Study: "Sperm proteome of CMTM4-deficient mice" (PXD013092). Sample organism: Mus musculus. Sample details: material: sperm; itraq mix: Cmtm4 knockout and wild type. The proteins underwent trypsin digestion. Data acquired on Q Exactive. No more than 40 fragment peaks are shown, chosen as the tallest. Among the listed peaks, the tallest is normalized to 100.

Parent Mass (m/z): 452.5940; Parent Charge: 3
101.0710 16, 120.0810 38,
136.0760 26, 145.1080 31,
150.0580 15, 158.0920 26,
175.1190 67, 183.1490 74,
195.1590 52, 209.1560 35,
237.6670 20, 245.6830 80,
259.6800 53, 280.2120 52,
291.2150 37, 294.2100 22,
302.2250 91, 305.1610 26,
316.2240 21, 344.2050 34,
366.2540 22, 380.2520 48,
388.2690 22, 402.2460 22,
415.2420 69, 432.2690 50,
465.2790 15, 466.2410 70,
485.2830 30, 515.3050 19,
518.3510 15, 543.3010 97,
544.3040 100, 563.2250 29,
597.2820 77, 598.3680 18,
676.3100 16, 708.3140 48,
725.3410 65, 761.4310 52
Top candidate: [iTRAQ4plex]-K[iTRAQ4plex]TIQMGSFR
ID confidence: very strong, 99%
Mods: an iTRAQ 4-plex tag on the N-terminus and an iTRAQ 4-plex tag on K1
Calculated mass: 1354.7635 Da
Precursor error: -2.4 ppm
Matched intensity: 38%
Bond coverage: 6 of 8
Protein: Protein canopy homolog 2 (Cnpy2, Q9QXT0)
Location: 49-57
Protein's organism: Mus musculus
Neutral mass: 1354.760 Da
Residues whose order the peaks leave open: G6-F8
Explained peaks: 597.2820: y5, 466.2410: y4, 175.1190: y1, 725.3410: y6, 259.6800: b2(2+), 380.2520: b4(2+), 708.3140: y6-17, 120.0810: immonium F, 209.1560: b1(2+), 145.1080: intact tag, 305.1610: y2-17, 158.0920: y1-17, 316.2240: b3(2+), 101.0710: immonium Q, 465.2790: b6-18(2+), 518.3510: b2